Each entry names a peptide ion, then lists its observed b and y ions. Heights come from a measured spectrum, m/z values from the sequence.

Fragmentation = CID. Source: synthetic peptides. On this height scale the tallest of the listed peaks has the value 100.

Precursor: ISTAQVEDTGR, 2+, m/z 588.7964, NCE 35
175.119	11	y1
201.123	10	b2
232.140	5	y2
289.132	4	y5^2+
302.171	3	b3
333.188	38	y3
373.208	12	b4
402.696	12	y7^2+
438.215	4	y8^2+
448.215	38	y4
488.738	49	y9^2+
501.267	26	b5
532.254	33	y10^2+
577.258	100	y5
600.335	18	b6
676.326	99	y6
729.378	18	b7
804.385	88	y7
844.405	23	b8
875.422	44	y8
945.452	5	b9
976.469	45	y9
1002.474	5	b10
1063.501	14	y10

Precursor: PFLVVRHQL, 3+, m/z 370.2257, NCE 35
132.102	3	y1
199.113	1	y3^2+
245.128	17	b2
260.160	7	y2
277.164	1	y4^2+
326.698	43	y5^2+
356.729	13	b6^2+
358.213	10	b3
376.232	12	y6^2+
397.219	2	y3
425.258	50	b7^2+
432.774	100	y7^2+
457.281	4	b4
489.288	35	b8^2+
506.309	84	y8^2+
553.320	2	y4
556.349	2	b5
652.389	6	y5
712.450	4	b6
751.457	7	y6
849.509	3	b7

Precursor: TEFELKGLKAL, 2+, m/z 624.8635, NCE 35
203.139	24	y2
231.098	33	b2
331.234	14	y3
371.763	2	y7^2+
378.166	12	b3
436.284	2	y8^2+
444.318	19	y4
501.340	31	y5
507.209	17	b4
509.818	100	y9^2+
523.798	12	b9^2+
559.316	97	b10^2+
574.340	7	y10^2+
629.434	8	y6
742.519	27	y7
748.388	5	b6
805.409	7	b7
871.561	20	y8
918.493	37	b8
1018.630	38	y9
1046.588	19	b9
1117.625	1	b10

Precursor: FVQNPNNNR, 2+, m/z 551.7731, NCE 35
175.119	1	y1
247.144	21	b2
289.162	13	y2
307.654	12	y5^2+
375.203	33	b3
403.205	8	y3
428.705	81	y7^2+
478.239	6	y8^2+
489.246	37	b4
517.248	6	y4
586.298	1	b5
614.300	100	y5
700.341	2	b6
728.343	78	y6
814.384	4	b7
856.402	39	y7
928.427	2	b8

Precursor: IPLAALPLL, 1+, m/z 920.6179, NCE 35
324.228	5	b3
342.239	5	y3
395.265	4	b4
455.323	5	y4
466.302	67	b5
579.386	100	b6
597.397	2	y6
676.439	14	b7
710.481	1	y7
789.523	54	b8
807.534	8	y8

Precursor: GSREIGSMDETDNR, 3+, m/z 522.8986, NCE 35
175.119	2	y1
253.122	4	y4^2+
272.148	4	b5^2+
289.162	20	y2
301.162	2	b3
317.643	2	y5^2+
344.175	4	b7^2+
375.157	13	y6^2+
404.189	38	y3
409.695	33	b8^2+
430.204	5	b4
440.677	21	y7^2+
467.208	65	b9^2+
484.193	9	y8^2+
505.237	100	y4
512.704	18	y9^2+
531.730	8	b10^2+
543.289	19	b5
569.246	2	y10^2+
582.253	25	b11^2+
600.310	12	b6
634.279	38	y5
639.767	21	b12^2+
687.342	26	b7
696.788	1	b13^2+
711.818	5	y12^2+
749.306	53	y6
818.383	27	b8
880.346	5	y7
933.409	6	b9
1062.452	2	b10

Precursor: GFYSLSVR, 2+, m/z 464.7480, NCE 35
175.119	19	y1
205.097	24	b2
274.187	31	y2
361.219	100	y3
362.703	40	y6^2+
368.160	22	b3
436.237	3	y7^2+
455.193	64	b4
474.303	25	y4
561.336	55	y5
568.277	39	b5
655.309	23	b6
724.399	98	y6
754.377	26	b7

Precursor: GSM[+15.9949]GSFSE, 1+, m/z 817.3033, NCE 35
292.096	7	b3
349.118	5	b4
382.161	7	y3
436.150	36	b5
469.193	7	y4
526.214	29	y5
583.218	100	b6
670.250	74	b7
673.250	81	y6
760.282	2	y7